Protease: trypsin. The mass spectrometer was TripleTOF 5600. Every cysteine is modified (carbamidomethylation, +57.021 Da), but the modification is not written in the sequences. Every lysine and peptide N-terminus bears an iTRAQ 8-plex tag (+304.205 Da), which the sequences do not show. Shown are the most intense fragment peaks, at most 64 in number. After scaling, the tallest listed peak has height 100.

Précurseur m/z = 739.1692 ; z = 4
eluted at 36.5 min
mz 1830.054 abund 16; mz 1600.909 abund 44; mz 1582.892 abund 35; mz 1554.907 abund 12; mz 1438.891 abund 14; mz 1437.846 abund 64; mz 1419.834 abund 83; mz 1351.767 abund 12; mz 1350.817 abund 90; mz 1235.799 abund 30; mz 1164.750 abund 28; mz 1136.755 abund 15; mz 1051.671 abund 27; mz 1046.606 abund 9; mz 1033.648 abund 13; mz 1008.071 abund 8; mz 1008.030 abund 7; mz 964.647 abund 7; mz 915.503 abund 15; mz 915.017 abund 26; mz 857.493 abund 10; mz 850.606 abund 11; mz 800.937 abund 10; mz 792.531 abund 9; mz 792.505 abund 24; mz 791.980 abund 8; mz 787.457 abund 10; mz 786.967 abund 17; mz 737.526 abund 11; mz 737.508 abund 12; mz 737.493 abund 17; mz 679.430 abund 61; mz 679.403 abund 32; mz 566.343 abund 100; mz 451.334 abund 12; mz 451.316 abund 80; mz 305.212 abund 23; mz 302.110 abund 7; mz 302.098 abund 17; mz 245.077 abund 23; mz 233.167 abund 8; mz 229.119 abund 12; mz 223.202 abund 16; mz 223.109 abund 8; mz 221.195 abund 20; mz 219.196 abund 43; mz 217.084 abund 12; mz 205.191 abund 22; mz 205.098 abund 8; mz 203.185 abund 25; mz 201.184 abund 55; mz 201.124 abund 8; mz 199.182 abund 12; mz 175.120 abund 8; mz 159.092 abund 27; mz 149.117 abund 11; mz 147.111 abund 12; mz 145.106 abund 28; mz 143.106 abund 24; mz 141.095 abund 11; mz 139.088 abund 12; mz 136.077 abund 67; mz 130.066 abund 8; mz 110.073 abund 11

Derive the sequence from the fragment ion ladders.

The precursor ion at m/z 739.1692 carries charge 4+, so its neutral mass is 2952.648 Da.

y series read C-terminus first; origin at water plus a proton (19.018):
y1 451.316: +432.298 = K(+304.21)
y2 566.343: +115.027 = D
y3 679.430: +113.087 = L/I
y4 792.505: +113.075 = L/I
Gap between the last y ion and the whole peptide (MH+): 2161.15 = a stretch that the mass alone does not identify

With a proton (1.007) as the starting point, the b ladder from the N-terminus reads:
b1 737.508: +736.501 = K(+304.21) with the terminal +304.21
b2 850.606: +113.098 = L/I
b 964.647: +114.041 = a mass that would fit N, or G + G
b 1051.671: +87.024 = S
b 1164.750: +113.079 = L/I
b 1235.799: +71.049 = A
b 1350.817: +115.018 = D
b 1437.846: +87.029 = S
b 1600.909: +163.063 = Y

Given the precursor mass, the b ion at 1600.909 and the y ion at 792.505 break bonds that are 561.25 apart: a stretch that the mass alone does not identify

Result: KL<114.041>SLADSY<561.25>LLDK, incomplete where a mass is shown. L is written for L/I.

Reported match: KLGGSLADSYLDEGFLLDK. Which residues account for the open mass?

114.041 Da is GG, whose residues add up to 114.043.
561.25 Da is LDEGF, whose residues add up to 561.243.
Total: 2952.658 Da calculated, 2952.648 Da from the precursor.

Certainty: firm
Interpreted peaks: 136.077: imm. Y, 201.124: int(SL), 205.098: int(GF), 229.119: int(LD), 245.077: int(DE), 302.098: int(DEG), 305.212: tag ion, 451.316: y1, 566.343: y2, 679.430: y3, 737.508: b1, 792.505: y4, 850.606: b2, 857.493: b11++, 915.017: b12++, 964.647: b4, 1008.030: b14++, 1033.648: b5-H2O, 1051.671: b5, 1136.755: a6, 1164.750: b6, 1235.799: b7, 1350.817: b8, 1419.834: b9-H2O, 1437.846: b9, 1582.892: b10-H2O, 1600.909: b10